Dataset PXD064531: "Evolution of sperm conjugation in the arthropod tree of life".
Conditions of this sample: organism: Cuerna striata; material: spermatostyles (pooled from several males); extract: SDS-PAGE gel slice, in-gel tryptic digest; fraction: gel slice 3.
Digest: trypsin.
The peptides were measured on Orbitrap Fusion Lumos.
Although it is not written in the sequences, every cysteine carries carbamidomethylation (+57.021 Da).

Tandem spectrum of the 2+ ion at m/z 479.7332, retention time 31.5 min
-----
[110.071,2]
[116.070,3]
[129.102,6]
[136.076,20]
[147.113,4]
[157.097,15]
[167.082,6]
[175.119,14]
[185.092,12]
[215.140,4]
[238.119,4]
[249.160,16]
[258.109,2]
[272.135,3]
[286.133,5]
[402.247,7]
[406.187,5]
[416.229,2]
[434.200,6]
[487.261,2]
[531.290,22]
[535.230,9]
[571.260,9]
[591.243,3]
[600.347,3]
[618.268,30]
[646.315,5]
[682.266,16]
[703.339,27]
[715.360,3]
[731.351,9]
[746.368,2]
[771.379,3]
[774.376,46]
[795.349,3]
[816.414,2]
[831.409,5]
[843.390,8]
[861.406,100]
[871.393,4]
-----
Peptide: DTGGPLENR
Estimated confidence: 0.90
Alternatives: -
Mods: none
Molecular formula: C38H63N13O16
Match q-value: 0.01
From protein: Kinesin-like protein (g.24553, A0A1B6FBV9)
Neutral mass: 957.452 Da
Ion assignments:
-----
[110.071,2] unassigned
[116.070,3] unassigned
[129.102,6] unassigned
[136.076,20] unassigned
[147.113,4] unassigned
[157.097,15] unassigned
[167.082,6] unassigned
[175.119,14] y(1)
[185.092,12] unassigned
[215.140,4] unassigned
[238.119,4] unassigned
[249.160,16] unassigned
[258.109,2] unassigned
[272.135,3] y(2)-NH3
[286.133,5] unassigned
[402.247,7] unassigned
[406.187,5] unassigned
[416.229,2] unassigned
[434.200,6] unassigned
[487.261,2] unassigned
[531.290,22] y(4)
[535.230,9] unassigned
[571.260,9] unassigned
[591.243,3] unassigned
[600.347,3] unassigned
[618.268,30] unassigned
[646.315,5] unassigned
[682.266,16] unassigned
[703.339,27] unassigned
[715.360,3] unassigned
[731.351,9] unassigned
[746.368,2] unassigned
[771.379,3] unassigned
[774.376,46] unassigned
[795.349,3] unassigned
[816.414,2] unassigned
[831.409,5] unassigned
[843.390,8] unassigned
[861.406,100] unassigned
[871.393,4] unassigned
-----